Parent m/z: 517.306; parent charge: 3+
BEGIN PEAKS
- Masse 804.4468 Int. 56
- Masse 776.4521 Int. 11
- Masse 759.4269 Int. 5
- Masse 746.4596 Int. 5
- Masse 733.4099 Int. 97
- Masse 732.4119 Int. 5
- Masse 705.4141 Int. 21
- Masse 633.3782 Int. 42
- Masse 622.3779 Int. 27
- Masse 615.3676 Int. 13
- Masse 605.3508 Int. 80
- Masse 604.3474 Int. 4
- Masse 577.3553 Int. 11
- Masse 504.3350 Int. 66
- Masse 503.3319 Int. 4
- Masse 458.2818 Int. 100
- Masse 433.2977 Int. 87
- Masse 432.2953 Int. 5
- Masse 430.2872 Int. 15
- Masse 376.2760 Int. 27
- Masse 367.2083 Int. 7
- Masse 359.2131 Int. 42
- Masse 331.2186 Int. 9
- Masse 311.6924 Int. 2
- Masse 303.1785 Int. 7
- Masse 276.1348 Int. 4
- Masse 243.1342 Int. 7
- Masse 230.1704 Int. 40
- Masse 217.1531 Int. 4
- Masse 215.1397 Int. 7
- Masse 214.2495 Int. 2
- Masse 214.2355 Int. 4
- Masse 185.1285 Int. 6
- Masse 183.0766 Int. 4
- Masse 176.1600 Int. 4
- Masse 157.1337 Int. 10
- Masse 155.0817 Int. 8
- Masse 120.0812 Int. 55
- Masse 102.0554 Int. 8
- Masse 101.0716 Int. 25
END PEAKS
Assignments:
  458.2818 b_2
  733.4099 b_4
  433.2977 y_2
  605.3508 b_3
  504.3350 y_3
  804.4468 b_5
  120.0812 Imm-F
  633.3782 y_4
  359.2131 b_1
  230.1704 tag ion
  376.2760 y_1
  101.0716 Imm-Q
  705.4141 a_4
  430.2872 a_2
  615.3676 y_4-H2O
  577.3553 a_3
  776.4521 a_5
  157.1337 int(AL-CO)
  331.2186 a_1
  102.0554 Imm-E
  243.1342 int(LE)
  215.1397 int(LE-CO)
  185.1285 int(AL)
  746.4596 y_5
  217.1531 y_2(2+)
  276.1348 int(FQ)
Sequence: (tmt)-EVFQALEAGK(tmt) [firm]
Formula: C65[13C]8H118N14[15N]2O20 | Monoisotopic mass: 1548.8917 Da | From protein: Xin actin-binding repeat-containing protein 1 (Xirp1, O70373) | Protein positions: 702-711 | Species: Mus musculus

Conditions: The sample is from Mus musculus. Sample conditions: material: skeletal muscle. Proteins were subjected to digestion with trypsin. For these measurements the instrument was Q Exactive HF.